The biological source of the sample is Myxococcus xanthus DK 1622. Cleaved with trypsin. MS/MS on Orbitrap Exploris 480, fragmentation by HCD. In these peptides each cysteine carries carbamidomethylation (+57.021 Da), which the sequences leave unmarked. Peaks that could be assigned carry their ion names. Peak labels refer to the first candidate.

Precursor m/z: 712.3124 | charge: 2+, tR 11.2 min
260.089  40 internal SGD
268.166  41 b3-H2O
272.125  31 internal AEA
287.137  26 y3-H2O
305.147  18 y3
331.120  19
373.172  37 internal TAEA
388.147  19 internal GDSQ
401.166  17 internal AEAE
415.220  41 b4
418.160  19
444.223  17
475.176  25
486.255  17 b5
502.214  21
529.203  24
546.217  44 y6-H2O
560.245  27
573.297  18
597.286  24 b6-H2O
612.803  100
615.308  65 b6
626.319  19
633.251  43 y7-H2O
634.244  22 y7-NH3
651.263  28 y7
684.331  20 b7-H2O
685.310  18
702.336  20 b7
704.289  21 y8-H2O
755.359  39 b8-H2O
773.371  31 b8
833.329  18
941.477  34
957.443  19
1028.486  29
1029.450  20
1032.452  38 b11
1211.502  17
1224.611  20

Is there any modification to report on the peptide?
No, nothing to report.

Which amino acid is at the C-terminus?
Serine [S].

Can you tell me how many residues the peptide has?
Length: 15 residues.

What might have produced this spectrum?
1. LTAEAESASGDSQAS: 99%